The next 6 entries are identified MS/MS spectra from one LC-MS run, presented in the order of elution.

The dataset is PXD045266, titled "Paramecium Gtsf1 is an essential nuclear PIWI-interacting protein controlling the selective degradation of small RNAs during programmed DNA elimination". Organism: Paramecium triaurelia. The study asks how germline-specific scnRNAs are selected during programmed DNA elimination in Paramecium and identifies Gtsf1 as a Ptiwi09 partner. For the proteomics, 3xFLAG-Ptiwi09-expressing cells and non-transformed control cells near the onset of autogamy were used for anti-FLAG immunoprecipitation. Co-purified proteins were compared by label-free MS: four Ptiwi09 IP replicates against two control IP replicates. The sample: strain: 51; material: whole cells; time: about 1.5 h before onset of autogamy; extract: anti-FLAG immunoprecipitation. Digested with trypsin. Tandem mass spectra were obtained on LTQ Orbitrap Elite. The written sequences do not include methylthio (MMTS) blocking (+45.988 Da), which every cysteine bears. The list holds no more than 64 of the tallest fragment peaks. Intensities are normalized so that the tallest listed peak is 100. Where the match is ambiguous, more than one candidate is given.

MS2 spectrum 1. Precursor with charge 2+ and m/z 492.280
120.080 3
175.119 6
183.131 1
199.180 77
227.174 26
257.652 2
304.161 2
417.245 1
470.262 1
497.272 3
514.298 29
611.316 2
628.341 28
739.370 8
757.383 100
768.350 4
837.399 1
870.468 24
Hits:
1) IIENPIER, probability 99%
Protein: Uncharacterized protein (POCTA_138.1.T0120036, A0A8S1SJL5)
Fragment assignments:
175.119  y1
199.180  a2
227.174  b2
257.652  y4++
304.161  y2
417.245  y3
470.262  b4
497.272  y4-NH3
514.298  y4
611.316  y5-NH3
628.341  y5
739.370  y6-H2O
757.383  y6
870.468  y7

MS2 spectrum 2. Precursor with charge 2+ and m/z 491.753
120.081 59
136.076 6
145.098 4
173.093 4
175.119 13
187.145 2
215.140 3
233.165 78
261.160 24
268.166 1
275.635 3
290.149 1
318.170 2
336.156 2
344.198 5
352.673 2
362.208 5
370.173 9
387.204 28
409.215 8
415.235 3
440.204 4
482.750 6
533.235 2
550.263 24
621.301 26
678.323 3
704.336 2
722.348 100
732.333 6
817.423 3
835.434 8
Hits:
1) FLTAYPDR, probability 99%
Fragment assignments:
120.081  imm. F
136.076  imm. Y
145.098  internal TA-CO
173.093  internal TA
175.119  y1
187.145  internal LT-CO
215.140  internal LT
233.165  a2
261.160  b2
275.635  y4++
290.149  y2
336.156  internal TAY
344.198  b3-H2O
352.673  y6-H2O++
362.208  b3
370.173  y3-NH3
387.204  y3
409.215  y7-H2O++
415.235  b4-H2O
482.750  precursor-H2O++
533.235  y4-NH3
550.263  y4
621.301  y5
704.336  y6-H2O
722.348  y6
817.423  y7-H2O
835.434  y7

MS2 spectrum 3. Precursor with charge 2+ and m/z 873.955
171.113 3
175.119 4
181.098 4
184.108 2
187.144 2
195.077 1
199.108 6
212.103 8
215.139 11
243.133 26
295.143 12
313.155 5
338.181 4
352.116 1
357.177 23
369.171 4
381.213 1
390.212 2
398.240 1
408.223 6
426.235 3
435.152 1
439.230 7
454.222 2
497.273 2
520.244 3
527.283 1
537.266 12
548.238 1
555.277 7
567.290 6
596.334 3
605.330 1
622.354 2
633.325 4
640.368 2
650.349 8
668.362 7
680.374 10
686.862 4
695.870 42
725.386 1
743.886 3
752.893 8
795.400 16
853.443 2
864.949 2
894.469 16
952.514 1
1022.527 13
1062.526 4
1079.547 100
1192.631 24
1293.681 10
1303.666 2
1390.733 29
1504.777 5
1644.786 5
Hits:
1) LENPTIGQVDLQTYR, probability 99%
Fragment assignments:
171.113  internal IG
175.119  y1
181.098  internal PT-H2O
184.108  internal NP-CO
199.108  internal PT
212.103  internal NP
215.139  a2
243.133  b2
338.181  y2
357.177  b3
398.240  internal IGQV
426.235  internal NPTI
439.230  y3
497.273  internal PTIGQ
527.283  a5
537.266  b5-H2O
555.277  b5
567.290  y4
640.368  a6
650.349  b6-H2O
668.362  b6
680.374  y5
686.862  y12-H2O++
695.870  y12++
725.386  b7
743.886  y13-H2O++
752.893  y13++
795.400  y6
853.443  b8
864.949  precursor-H2O++
894.469  y7
952.514  b9
1022.527  y8
1062.526  y9-NH3
1079.547  y9
1192.631  y10
1293.681  y11
1390.733  y12
1504.777  y13

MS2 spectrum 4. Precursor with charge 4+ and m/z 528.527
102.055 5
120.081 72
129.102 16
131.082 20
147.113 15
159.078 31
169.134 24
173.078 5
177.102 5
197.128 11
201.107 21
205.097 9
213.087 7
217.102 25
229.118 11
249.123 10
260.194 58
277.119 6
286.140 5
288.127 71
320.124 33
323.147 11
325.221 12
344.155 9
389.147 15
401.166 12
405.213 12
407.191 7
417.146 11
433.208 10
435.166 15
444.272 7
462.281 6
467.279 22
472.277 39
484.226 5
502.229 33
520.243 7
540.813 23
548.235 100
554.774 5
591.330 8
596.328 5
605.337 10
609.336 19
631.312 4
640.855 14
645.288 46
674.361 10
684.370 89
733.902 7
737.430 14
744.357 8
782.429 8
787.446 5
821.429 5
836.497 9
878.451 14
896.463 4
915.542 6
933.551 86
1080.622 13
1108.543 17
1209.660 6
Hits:
1) FGDLDPVSAEFPVKHPDLK, probability 99%
Fragment assignments:
102.055  imm. E
120.081  imm. F
129.102  y1-H2O
131.082  internal SA-CO
147.113  y1
159.078  internal SA
169.134  internal PV-CO
177.102  a2
197.128  internal PV
205.097  b2
213.087  internal DP
229.118  internal DL
249.123  internal EF-CO
260.194  y2
277.119  internal EF
286.140  internal GDL
320.124  b3
325.221  internal PVK
401.166  internal GDLD
405.213  a4
433.208  b4
462.281  internal PVKH
467.279  y8++
472.277  y4
520.243  a5
540.813  y9++
548.235  b5
591.330  y5-H2O
596.328  y10-H2O++
605.337  y10++
609.336  y5
631.312  internal PVSAEF
640.855  y11++
645.288  b6
674.361  internal PVKHPD
684.370  y12++
733.902  y13++
737.430  y6
744.357  b7
782.429  y14++
836.497  y7
915.542  y8-H2O
933.551  y8
1080.622  y9
1209.660  y10

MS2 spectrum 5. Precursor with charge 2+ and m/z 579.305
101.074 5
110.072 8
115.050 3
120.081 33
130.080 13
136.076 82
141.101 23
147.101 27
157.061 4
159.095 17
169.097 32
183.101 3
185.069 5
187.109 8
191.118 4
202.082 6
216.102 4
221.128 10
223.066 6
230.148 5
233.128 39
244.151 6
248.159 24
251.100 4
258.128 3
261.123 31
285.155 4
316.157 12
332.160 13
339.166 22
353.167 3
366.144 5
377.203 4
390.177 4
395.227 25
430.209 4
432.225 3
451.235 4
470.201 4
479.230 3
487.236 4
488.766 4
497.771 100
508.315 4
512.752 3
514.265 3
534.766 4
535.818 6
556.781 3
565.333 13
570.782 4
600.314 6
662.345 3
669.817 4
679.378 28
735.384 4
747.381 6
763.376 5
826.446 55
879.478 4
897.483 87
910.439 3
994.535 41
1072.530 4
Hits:
1) YPAFNGIFTK, probability 99%
Fragment assignments:
120.081  imm. F
136.076  imm. Y
141.101  internal PA-CO
169.097  internal PA
230.148  y2-H2O
233.128  a2
248.159  y2
261.123  b2
285.155  internal NGI
332.160  b3
390.177  internal AFNG
395.227  y3
430.209  internal PAFN
432.225  internal FNGI
451.235  a4
479.230  b4
488.766  y9-H2O++
497.771  y9++
508.315  y4
565.333  y5
600.314  internal PAFNGI
662.345  y6-NH3
679.378  y6
735.384  a7
763.376  b7
826.446  y7
879.478  y8-H2O
897.483  y8
910.439  b8
994.535  y9

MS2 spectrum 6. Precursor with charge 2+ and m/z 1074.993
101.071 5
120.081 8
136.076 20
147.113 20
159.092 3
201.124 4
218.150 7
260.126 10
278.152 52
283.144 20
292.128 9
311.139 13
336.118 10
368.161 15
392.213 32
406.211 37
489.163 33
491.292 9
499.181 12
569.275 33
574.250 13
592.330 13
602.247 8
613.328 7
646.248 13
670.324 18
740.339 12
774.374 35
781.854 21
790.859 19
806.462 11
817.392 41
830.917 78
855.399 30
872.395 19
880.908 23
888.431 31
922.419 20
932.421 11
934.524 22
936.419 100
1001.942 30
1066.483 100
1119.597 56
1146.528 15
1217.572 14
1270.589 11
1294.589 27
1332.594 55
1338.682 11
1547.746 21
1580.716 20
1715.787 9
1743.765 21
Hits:
1) [-17.0265]-QFDDIPRPGHADFTYQMK, probability 99%
Fragment assignments:
101.071  imm. Q
120.081  imm. F
136.076  imm. Y
147.113  y1
278.152  y2
292.128  internal YQ
406.211  y3
489.163  b4
569.275  y4
574.250  a5
602.247  b5
670.324  y5
740.339  b13++
774.374  y13++
781.854  b14-H2O++
790.859  b14++
817.392  y6
830.917  y14++
855.399  b7
872.395  b15++
888.431  y15++
932.421  y7
936.419  b16++
1001.942  b17++
1066.483  precursor-NH3++
1146.528  b10
1217.572  b11
1294.589  y11
1332.594  b12
1547.746  y13
1580.716  b14
1715.787  a15
1743.765  b15